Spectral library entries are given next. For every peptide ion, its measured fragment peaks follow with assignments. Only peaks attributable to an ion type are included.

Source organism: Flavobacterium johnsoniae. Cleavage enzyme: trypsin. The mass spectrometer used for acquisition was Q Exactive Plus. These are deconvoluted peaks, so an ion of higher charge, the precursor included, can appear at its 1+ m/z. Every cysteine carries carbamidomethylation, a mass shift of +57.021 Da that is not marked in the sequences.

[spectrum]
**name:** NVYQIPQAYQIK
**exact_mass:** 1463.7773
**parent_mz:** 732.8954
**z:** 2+
# m/z	INTENSITY	Annotation
101.0717	47	Imm-Q
129.1024	85	y1-H2O
136.0757	251	Imm-Y
147.1124	64	y1
186.1237	475	a2
214.1186	318	b2
292.1288	269	int. YQ
377.1810	110	b3
388.2536	27	y3
460.2180	48	int. PQAY
488.2122	32	b4-NH3
505.2400	82	b4
551.3162	32	y4
588.2788	91	int. PQAYQ
622.3548	35	y5
701.3636	66	int. PQAYQI
847.4669	999	y7
960.5397	105	y8
1071.5778	41	y9-NH3
1251.6542	129	y10
Confidence in the match: confident, 99%

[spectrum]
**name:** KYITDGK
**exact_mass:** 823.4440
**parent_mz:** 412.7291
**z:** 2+
# m/z	INTENSITY	Annotation
74.0606	72	Imm-T
84.0813	999	Imm-K-NH3
86.0969	163	Imm-L/I
101.1077	89	a1
129.1023	758	y1-H2O
130.0862	127	y1-NH3
136.0757	657	Imm-Y
147.1123	176	y1
204.1345	315	y2
275.1375	48	b2-NH3
330.6654	66	b6-H2O 2+
420.2076	82	y4
533.2902	131	y5
696.3574	131	y6
Confidence in the match: confident, 99%

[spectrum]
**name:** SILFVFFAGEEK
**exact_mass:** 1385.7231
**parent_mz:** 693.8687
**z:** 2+
# m/z	INTENSITY	Annotation
120.0807	376	Imm-F
147.1132	37	y1
173.1281	999	a2
201.1231	939	b2
233.1649	280	int. LF-CO
247.1420	85	int. FV
258.1457	72	y2-H2O
261.1596	191	int. LF
276.1560	63	y2
296.1941	34	b3-H2O
314.2066	540	b3
394.2093	70	int. FVF
461.2753	88	b4
462.2176	316	y4
533.2534	308	y5
680.3220	428	y6
827.3921	995	y7
926.4596	704	y8
1073.5266	736	y9
1186.6084	224	y10
Confidence in the match: confident, 99%